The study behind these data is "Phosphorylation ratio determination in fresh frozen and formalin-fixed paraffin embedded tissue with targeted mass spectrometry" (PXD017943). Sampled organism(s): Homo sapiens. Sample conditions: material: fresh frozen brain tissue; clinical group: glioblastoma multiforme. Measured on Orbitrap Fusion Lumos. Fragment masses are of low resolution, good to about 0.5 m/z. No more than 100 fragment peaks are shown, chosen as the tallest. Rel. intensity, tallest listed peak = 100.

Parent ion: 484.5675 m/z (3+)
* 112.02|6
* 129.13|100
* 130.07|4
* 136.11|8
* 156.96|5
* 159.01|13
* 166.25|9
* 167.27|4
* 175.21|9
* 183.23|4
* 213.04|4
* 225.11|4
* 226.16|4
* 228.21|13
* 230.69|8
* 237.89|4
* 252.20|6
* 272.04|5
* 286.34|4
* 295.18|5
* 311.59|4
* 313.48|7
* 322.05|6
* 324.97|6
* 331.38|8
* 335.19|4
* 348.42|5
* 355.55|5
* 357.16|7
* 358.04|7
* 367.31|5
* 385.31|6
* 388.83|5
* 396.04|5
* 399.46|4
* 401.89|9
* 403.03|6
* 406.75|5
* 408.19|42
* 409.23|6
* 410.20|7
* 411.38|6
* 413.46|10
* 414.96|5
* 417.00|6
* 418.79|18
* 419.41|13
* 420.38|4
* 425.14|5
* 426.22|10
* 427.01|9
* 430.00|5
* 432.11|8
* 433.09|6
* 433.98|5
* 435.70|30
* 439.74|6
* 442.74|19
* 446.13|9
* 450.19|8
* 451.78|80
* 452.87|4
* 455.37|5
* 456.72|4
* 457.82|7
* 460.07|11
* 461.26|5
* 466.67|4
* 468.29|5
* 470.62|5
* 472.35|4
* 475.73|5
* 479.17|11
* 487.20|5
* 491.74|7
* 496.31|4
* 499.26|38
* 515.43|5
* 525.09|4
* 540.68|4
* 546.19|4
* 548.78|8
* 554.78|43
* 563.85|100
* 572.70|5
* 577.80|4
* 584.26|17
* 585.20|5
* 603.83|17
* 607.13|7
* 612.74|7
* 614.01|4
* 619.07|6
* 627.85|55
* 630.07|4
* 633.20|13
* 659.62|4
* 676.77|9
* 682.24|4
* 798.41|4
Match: VKELS(ph)PEEERR
Confidence in the match: confident
Other candidates: none in contention
Modifications: phosphorylation on S5 | Molecular formula: C57H99N18O24P | Precursor mass error: -0.7 ppm | Intensity explained: 33% | Backbone bonds with an ion: 8 of 10 | Taxon: Homo sapiens | Stretches of unproven order: L4-S5, P6-E7
Ion assignments: 166.25 = y2++; 175.21 = y1; 228.21 = b2; 230.69 = y3++; 331.38 = y2; 357.16 = b3; 408.19 = y6++; 432.11 = b7++; 442.74 = y7-H3PO4++; 460.07 = y3; 461.26 = y3 isotope; 499.26 = y8-H3PO4++; 563.85 = y9-H3PO4++; 603.83 = y9-H2O++; 627.85 = y10-H3PO4++; 676.77 = y10++